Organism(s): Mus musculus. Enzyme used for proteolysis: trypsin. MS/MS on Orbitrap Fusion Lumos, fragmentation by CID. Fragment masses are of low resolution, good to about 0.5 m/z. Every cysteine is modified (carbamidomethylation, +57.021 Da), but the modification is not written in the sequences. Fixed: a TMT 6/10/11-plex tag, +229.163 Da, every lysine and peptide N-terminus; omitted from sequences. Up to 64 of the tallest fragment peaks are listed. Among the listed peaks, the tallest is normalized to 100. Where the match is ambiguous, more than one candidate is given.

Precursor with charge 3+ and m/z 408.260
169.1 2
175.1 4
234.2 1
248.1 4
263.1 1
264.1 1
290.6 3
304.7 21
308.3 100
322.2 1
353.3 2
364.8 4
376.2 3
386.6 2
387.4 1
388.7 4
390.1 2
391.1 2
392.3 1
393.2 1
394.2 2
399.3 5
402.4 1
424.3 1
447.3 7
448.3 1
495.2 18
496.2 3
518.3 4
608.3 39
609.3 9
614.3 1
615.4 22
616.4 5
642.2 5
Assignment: QHIPAAK (prob. 0.99)
Modifications: only the fixed ones
Calculated monoisotopic mass: 1221.7599 Da
Share of listed intensity explained: 86%
Backbone bonds with an ion: 5 of 6
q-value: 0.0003
Protein's organism: Mus musculus
Neutral mass: 1221.758 Da
Residues whose order the peaks leave open: Q1-H2
Fragment matches: y1 at 376.2; y2 at 447.3; y3 at 518.3; y4 at 615.4; y4^2+ at 308.3; y5^2+ at 364.8; b2 at 495.2; b2^2+ at 248.1; b3 at 608.3; b3^2+ at 304.7; b5^2+ at 388.7; y2 13C at 448.3; b2 13C at 496.2; b3 13C at 609.3; y4 13C at 616.4